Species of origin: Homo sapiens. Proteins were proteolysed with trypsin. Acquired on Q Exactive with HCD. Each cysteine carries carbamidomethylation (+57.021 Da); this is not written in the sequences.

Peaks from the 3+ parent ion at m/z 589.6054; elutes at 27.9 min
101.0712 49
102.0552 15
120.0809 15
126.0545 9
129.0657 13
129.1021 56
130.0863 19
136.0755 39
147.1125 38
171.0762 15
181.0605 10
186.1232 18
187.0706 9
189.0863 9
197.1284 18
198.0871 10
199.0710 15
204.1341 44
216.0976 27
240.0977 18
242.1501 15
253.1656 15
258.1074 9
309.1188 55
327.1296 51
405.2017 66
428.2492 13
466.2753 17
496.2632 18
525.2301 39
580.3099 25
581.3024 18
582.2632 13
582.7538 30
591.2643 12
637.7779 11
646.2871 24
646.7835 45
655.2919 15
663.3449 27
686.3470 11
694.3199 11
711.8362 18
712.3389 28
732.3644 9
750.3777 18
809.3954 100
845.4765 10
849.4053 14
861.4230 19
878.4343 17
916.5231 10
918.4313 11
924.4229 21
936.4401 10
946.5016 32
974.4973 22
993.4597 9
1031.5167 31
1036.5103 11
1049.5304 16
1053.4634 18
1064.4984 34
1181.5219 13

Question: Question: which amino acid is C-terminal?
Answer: The residue is lysine (K).

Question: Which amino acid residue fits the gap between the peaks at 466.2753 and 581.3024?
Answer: The interval measures 115.0271 and matches aspartate (D), residue mass 115.0269.

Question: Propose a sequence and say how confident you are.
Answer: ESQLQQEDPMDRYK
Probability correct: 99%
Lower-ranked matches: none

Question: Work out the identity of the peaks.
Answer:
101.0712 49 immonium Q
102.0552 15 a1
120.0809 15 ?
126.0545 9 ?
129.0657 13 ?
129.1021 56 y1-H2O
130.0863 19 y1-NH3
136.0755 39 immonium Y
147.1125 38 y1
171.0762 15 ?
181.0605 10 ?
186.1232 18 ?
187.0706 9 ?
189.0863 9 a2
197.1284 18 ?
198.0871 10 int. SQ-H2O
199.0710 15 b2-H2O
204.1341 44 ?
216.0976 27 int. SQ
240.0977 18 int. QE-H2O
242.1501 15 int. QL
253.1656 15 ?
258.1074 9 int. QE
309.1188 55 ?
327.1296 51 b3-H2O
405.2017 66 y6^2
428.2492 13 ?
466.2753 17 y3
496.2632 18 ?
525.2301 39 ?
580.3099 25 ?
581.3024 18 y4
582.2632 13 y9-H2O^2
582.7538 30 y9-NH3^2
591.2643 12 y9^2
637.7779 11 ?
646.2871 24 y10-H2O^2
646.7835 45 y10-NH3^2
655.2919 15 y10^2
663.3449 27 ?
686.3470 11 ?
694.3199 11 ?
711.8362 18 y11^2
712.3389 28 y5
732.3644 9 ?
750.3777 18 ?
809.3954 100 y6
845.4765 10 ?
849.4053 14 ?
861.4230 19 ?
878.4343 17 ?
916.5231 10 ?
918.4313 11 ?
924.4229 21 y7
936.4401 10 ?
946.5016 32 ?
974.4973 22 ?
993.4597 9 ?
1031.5167 31 ?
1036.5103 11 ?
1049.5304 16 ?
1053.4634 18 y8
1064.4984 34 ?
1181.5219 13 y9

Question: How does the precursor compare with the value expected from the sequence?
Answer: The expected m/z is 589.6053, making the error +0.1 ppm.